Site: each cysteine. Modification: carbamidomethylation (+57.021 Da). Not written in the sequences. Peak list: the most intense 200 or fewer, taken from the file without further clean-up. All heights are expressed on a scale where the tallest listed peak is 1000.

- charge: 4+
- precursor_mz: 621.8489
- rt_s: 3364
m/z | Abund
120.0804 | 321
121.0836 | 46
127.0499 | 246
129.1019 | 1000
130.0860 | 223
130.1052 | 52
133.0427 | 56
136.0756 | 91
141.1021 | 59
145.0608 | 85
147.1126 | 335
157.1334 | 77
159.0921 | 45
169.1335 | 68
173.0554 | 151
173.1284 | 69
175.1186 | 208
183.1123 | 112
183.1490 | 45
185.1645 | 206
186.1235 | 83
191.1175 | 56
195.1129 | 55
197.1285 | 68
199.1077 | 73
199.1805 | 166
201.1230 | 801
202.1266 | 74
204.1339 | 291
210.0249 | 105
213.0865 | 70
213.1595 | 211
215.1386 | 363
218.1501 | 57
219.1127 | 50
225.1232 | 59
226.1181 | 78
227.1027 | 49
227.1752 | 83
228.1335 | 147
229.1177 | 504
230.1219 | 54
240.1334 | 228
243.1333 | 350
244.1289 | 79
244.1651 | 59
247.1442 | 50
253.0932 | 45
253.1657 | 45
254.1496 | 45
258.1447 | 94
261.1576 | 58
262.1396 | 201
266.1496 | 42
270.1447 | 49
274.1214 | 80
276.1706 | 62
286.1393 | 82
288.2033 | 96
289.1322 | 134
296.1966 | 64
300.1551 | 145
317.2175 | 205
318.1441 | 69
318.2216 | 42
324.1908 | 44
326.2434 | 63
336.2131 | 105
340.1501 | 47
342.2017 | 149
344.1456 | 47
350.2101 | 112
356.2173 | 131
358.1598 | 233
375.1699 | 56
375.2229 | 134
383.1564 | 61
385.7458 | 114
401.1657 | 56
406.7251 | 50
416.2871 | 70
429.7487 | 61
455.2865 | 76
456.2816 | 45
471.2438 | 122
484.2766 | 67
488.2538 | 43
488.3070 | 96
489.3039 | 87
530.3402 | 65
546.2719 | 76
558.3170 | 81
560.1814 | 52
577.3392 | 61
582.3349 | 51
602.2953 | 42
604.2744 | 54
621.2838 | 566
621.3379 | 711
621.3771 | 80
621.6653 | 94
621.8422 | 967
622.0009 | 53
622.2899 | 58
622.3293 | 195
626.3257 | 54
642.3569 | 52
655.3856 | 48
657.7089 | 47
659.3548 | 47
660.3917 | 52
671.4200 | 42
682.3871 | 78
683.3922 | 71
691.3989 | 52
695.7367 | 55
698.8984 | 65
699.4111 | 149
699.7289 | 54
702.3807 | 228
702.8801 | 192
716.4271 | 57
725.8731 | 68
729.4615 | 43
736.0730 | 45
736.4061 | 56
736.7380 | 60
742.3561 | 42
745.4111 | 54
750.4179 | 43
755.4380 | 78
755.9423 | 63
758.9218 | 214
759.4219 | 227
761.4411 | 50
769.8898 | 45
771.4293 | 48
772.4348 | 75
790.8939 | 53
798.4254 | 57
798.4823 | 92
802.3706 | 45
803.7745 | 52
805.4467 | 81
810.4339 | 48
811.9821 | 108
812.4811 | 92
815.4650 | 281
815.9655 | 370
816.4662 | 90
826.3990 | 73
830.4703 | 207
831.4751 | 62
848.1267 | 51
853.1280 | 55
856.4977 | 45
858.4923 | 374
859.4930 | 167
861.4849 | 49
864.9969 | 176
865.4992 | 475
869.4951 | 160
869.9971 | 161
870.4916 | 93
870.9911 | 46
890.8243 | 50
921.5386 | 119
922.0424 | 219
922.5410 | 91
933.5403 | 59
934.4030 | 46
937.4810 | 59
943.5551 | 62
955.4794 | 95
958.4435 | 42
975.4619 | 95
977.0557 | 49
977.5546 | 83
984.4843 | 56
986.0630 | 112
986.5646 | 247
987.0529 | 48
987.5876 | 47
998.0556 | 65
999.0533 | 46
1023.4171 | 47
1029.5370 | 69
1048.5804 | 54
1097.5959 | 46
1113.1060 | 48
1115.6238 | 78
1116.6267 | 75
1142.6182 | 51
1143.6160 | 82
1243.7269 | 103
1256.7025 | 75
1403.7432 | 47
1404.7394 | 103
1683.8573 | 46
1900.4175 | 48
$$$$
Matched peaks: 147.1126 [y1], 262.1396 [y2], 375.2229 [y3], 488.3070 [y4], 660.3917 [y6], 761.4411 [y7], 858.4923 [y8], 429.7487 [y8²⁺], 1115.6238 [y10], 558.3170 [y10²⁺], 1243.7269 [y11], 1403.7432 [y12], 702.3807 [y12²⁺], 758.9218 [y13²⁺], 815.4650 [y14²⁺], 864.9969 [y15²⁺], 921.5386 [y16²⁺], 986.0630 [y17²⁺], 657.7089 [y17³⁺], 173.0554 [b2], 286.1393 [b3], 401.1657 [b4], 129.1019 [y1-H2O], 130.0860 [y1-NH3], 244.1289 [y2-H2O], 977.0557 [y17-H2O²⁺], 977.5546 [y17-NH3²⁺], 383.1564 [b4-H2O], 145.0608 [a2], 258.1447 [a3], 621.8422 [p⁴⁺], 300.1551 [int. PTT], 326.2434 [int. LVL], 340.1501 [int. DLE-H2O], 342.2017 [int. LDL], 344.1456 [int. DLD], 356.2173 [int. LEL], 358.1598 [int. DLE], 455.2865 [int. LELV], 471.2438 [int. LDLE], 484.2766 [int. PTTAL], 546.2719 [int. CKEK], 133.0427 [immonium C(cam)], 130.1052 [y1-H2O M+1], 702.8801 [y12²⁺ M+1], 759.4219 [y13²⁺ M+1], 815.9655 [y14²⁺ M+1], 816.4662 [y14²⁺ M+2], 859.4930 [y8 M+1], 922.0424 [y16²⁺ M+1], 922.5410 [y16²⁺ M+2], 986.5646 [y17²⁺ M+1], 1116.6267 [y10 M+1]
Candidates, best first:
- GDLDLELVLLCKEKPTTALLDK (almost certain)
Modifications: only the fixed ones
Theoretical neutral mass: 2483.3557 Da
Precursor error: +4.3 ppm
Explained intensity: 37%
Cleavages seen: 18 of 21
Protein: Interleukin enhancer-binding factor 3 (ILF3, Q12906)
Species: Homo sapiens
Observed mass: 2483.366 Da
Order not fixed by the main ion series: G1-D2, E13-K14, T17-A18

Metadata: The sample was prepared from Homo sapiens. Experimental condition: clinical group: histologically normal; time: fetal; material: testis; extract: basic reversed-phase peptide fractionation; method: basic reversed-phase fractionation, LTQ Orbitrap Elite; fraction: 27. Proteins were subjected to digestion with trypsin. The technique used to fragment the peptides was HCD.